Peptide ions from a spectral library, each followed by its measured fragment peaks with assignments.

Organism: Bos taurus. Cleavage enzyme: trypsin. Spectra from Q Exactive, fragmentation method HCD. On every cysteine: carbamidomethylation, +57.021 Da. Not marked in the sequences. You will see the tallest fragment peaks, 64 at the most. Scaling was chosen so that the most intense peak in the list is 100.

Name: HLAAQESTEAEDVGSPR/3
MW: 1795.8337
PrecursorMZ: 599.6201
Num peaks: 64
141.066 15
147.112 9
169.061 26
186.087 42
201.086 7
216.730 15
216.756 7
228.133 7
231.097 10
241.080 7
244.093 12
249.097 7
251.149 8 b2
259.092 7
261.155 9
267.108 16
272.172 10 y2
285.135 12
298.103 19
315.130 15
325.664 7 b6^2
348.188 28
359.202 9 y3
381.139 10
393.222 7 b4
399.150 14
401.695 11
409.133 7
410.700 8 b8-H2O^2
414.176 12
416.225 33 y4
425.178 15
427.145 13
435.160 8
453.173 54
459.218 7
475.220 7 b9-H2O^2
477.231 24
504.890 10
515.293 20 y5
521.286 9 b5
554.230 7
555.220 12
572.246 100
582.229 21
591.245 8
608.271 40
630.321 24 y6
650.323 15 b6
719.343 7 b7-H2O
734.324 6
736.840 21
755.340 75
756.830 20
759.368 21 y7
786.376 24
820.391 7 b8-H2O
830.403 23 y8
884.381 43
899.477 11
959.438 8 y9
967.442 13 b9
995.414 9
1013.424 44
Match confidence: near certain

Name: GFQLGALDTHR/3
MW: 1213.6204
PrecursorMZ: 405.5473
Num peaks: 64
143.118 6 int. LG-CO
147.112 15
149.023 7
157.096 6
157.133 5
165.102 5
171.113 9 int. LG
175.119 27 y1
177.102 100 a2
196.144 14
197.129 19
199.180 11
201.123 5
205.098 19 b2
207.116 8 y3^2
214.155 15 int. QL-CO
219.148 7
224.139 7
225.122 8
226.153 5
235.144 8
242.149 15 int. QL
244.165 13
251.147 5
260.197 5
263.139 7
264.108 11
272.171 12
297.272 5
301.129 7
303.983 22
312.176 13 y2
321.171 13 y5^2
325.188 6
328.197 6
331.515 10
333.155 10 b3
353.184 13
356.690 8 y6^2
357.248 10
376.196 7 y7-H2O^2
385.203 25 y7^2
393.248 14
400.198 9
410.204 6
413.226 36 y3
414.222 13
441.742 12 y8^2
488.257 5
492.181 5
492.317 10
496.768 12 y9-H2O^2
497.263 31 y9-NH3^2
498.341 10
528.251 51 y4
583.270 8
605.267 9
641.334 41 y5
655.378 30
689.019 10
704.390 9
712.375 8 y6
718.344 6
769.394 56 y7
Match confidence: near certain